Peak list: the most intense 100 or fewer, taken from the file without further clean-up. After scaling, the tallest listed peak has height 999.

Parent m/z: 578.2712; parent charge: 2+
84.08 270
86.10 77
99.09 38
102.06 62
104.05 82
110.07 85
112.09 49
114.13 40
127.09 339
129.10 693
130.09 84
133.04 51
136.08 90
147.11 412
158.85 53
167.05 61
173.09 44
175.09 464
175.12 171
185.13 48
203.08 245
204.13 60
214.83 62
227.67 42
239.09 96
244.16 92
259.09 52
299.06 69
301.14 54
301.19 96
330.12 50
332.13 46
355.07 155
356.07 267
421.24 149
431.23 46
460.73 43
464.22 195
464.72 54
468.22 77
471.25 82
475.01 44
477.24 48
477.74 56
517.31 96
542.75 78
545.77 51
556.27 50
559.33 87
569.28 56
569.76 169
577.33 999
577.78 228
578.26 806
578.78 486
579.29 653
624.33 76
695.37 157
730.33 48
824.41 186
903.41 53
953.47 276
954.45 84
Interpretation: AMEEAYKEGK
ID confidence: near certain
Modified residues: none
Monoisotopic mass: 1154.5278 Da
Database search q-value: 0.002
Order not fixed by the main ion series: Y6-E8
Matched peaks:
129.10 y(1)-H2O
175.09 a(2)
147.11 y(1)
953.47 y(8)
84.08 immonium K-NH3
203.08 b(2)
824.41 y(7)
569.76 prec-NH3++
695.37 y(6)
136.08 immonium Y
130.09 y(1)-NH3
104.05 immonium M
542.75 y(9)++
468.22 y(8)-H2O++
624.33 y(5)
102.06 immonium E
204.13 y(2)
477.24 y(8)++
332.13 b(3)

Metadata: enzyme=trypsin.